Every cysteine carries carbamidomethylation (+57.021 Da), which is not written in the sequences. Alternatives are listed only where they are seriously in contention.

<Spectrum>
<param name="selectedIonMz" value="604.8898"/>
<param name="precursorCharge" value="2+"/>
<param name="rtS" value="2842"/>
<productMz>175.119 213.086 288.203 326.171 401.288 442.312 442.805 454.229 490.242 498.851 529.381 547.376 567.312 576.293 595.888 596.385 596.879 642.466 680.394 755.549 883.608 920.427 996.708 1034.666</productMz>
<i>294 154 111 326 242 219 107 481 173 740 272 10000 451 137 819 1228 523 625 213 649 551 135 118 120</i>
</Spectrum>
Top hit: DPLQIIKIIR
Probability: 0.99
Precursor mass error: -0.2 ppm
Intensity explained: 87%
Bonds covered: 9 of 9
Fragment assignments: 175.119: y1 | 213.086: b2 | 288.203: y2 | 326.171: b3 | 401.288: y3 | 442.312: y7++ | 454.229: b4 | 498.851: y8++ | 529.381: y4 | 547.376: y9++ | 567.312: b5 | 595.888: precursor-H2O++ | 642.466: y5 | 680.394: b6 | 755.549: y6 | 883.608: y7 | 1034.666: b9

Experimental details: Conditions of this sample: run type: standard. Which fragmentation method? HCD. Source: synthetic peptides.